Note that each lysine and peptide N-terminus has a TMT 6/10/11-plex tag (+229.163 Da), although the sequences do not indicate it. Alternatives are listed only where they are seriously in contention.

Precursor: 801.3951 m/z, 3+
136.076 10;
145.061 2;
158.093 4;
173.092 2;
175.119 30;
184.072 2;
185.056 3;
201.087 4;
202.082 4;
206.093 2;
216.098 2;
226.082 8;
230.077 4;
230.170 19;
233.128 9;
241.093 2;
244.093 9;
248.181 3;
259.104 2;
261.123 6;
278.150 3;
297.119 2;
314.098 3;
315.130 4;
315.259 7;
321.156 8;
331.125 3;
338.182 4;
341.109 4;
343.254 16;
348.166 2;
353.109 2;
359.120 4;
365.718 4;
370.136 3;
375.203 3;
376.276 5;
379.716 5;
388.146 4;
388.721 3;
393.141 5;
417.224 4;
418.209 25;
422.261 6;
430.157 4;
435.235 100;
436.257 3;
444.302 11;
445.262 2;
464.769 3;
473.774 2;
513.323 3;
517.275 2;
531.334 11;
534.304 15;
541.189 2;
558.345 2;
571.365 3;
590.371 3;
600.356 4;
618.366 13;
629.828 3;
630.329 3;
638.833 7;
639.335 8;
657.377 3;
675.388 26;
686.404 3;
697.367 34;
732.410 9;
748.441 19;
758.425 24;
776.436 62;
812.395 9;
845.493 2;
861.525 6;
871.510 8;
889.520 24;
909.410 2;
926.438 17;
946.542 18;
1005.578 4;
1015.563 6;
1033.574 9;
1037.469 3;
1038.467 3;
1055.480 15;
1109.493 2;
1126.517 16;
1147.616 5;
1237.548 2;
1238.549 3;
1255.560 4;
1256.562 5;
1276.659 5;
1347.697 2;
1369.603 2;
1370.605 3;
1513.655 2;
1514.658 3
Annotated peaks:
* 175.119 = y1 +R
* 338.182 = y2 +Y
* 435.235 = y3 +P
* 534.304 = y4 +V
* 697.367 = y5 +Y
* 812.395 = y6 +D
* 926.438 = y7 +N
* 1055.480 = y8 +E
* 1126.517 = y9 +A
* 1255.560 = y10 +E
* 1369.603 = y11 +N
* 1513.655 = y13 +GS
* 343.254 = b1 +L
* 444.302 = b2 +T
* 531.334 = b3 +S
* 618.366 = b4 +S
* 675.388 = b5 +G
* 776.436 = b6 +T
* 889.520 = b7 +L
* 946.542 = b8 +G
* 1033.574 = b9 +S
* 1147.616 = b10 +N
* 1276.659 = b11 +E
* 1347.697 = b12 +A
* 158.093 = y1-NH3
* 321.156 = y2-NH3
* 417.224 = y3-H2O
* 418.209 = y3-NH3
* 517.275 = y4-NH3
* 909.410 = y7-NH3
* 1037.469 = y8-H2O
* 1109.493 = y9-NH3
* 1237.548 = y10-H2O
* 513.323 = b3-H2O
* 600.356 = b4-H2O
* 657.377 = b5-H2O
* 758.425 = b6-H2O
* 871.510 = b7-H2O
* 1015.563 = b9-H2O
* 315.259 = a1
* 590.371 = a4
* 748.441 = a6
* 861.525 = a7
* 1005.578 = a9
* 145.061 = int(SG)
* 173.092 = int(EA-CO)
* 184.072 = int(SN-H2O)
* 201.087 = int(EA)
* 202.082 = int(SN)
* 216.098 = int(NE-CO)
* 226.082 = int(NE-H2O)
* 230.077 = int(ND)
* 233.128 = int(PY-CO)
* 241.093 = int(GSN-H2O)
* 244.093 = int(NE)
* 259.104 = int(GSN)
* 261.123 = int(PY)
* 297.119 = int(NEA-H2O)
* 315.130 = int(NEA)
* 331.125 = int(SNE)
* 341.109 = int(END-H2O)
* 359.120 = int(END)
* 388.146 = int(GSNE)
* 393.141 = int(NDY)
* 430.157 = int(AEND)
* 136.076 = imm Y
* 230.170 = cleaved tag
* 1038.467 = y8-H2O M+1
* 1238.549 = y10-H2O M+1
* 1256.562 = y10 M+1
* 1370.605 = y11 M+1
* 1514.658 = y13 M+1
Top candidate: LTSSGTLGSNEAENDYVPYR (0.99)
Mods: only the fixed ones; Mass error: +1.4 ppm; Bond coverage: 19 of 19; Protein match: Transcription termination factor, mitochondrial (mTTF, Q9V3F3); Location: 44-63; Species: Drosophila melanogaster; Precursor neutral mass: 2401.163 Da

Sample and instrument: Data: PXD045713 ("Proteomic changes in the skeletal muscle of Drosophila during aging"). Origin (species): Drosophila melanogaster. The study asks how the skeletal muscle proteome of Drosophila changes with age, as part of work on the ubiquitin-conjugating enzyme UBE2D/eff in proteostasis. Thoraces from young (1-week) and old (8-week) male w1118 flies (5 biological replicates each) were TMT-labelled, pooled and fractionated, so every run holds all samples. Conditions of this sample: run type: fraction series; strain: w1118; material: thorax (skeletal muscle), male; mixed conditions: age 1 week and 8 weeks; fraction: 14. Enzyme: trypsin. For these measurements the instrument was Orbitrap Fusion and fragmentation was done by HCD.